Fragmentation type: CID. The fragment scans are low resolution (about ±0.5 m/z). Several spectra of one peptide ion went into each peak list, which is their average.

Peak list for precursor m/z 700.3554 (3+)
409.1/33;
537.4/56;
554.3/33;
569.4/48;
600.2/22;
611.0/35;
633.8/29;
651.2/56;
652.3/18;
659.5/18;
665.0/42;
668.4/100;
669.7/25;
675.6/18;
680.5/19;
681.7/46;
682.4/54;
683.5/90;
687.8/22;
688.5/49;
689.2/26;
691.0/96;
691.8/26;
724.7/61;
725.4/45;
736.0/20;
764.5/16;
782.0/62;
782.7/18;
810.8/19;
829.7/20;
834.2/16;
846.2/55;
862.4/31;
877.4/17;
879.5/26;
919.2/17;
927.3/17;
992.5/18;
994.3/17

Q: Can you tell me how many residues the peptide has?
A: Peptide length = 19 residues.

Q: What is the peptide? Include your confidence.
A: IVEQGSHNELLDLNGAYAR, probability 0.99

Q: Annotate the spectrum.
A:
ion	m/z
y3	409.1
y5	537.4
b10^2	554.3
b11^2	611.0
y6	651.2
y6 isotope	652.3
b12-H2O^2	659.5
b12^2	668.4
b13^2	724.7
y7	764.5
b14^2	782.0
b15^2	810.8
b16^2	846.2
y8 or y16^2	879.5
b17^2	927.3
y9	992.5
b9	994.3

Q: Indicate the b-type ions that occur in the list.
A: b9, b10, b11, b12, b13, b14, b15, b16 and b17.

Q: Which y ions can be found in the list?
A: y3, y5, y6, y7 and y9.

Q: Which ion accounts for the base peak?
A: Ion: b12^2. m/z: 668.4. Corresponds to the first 12 residues (IVEQGSHNELLD), charge 2+.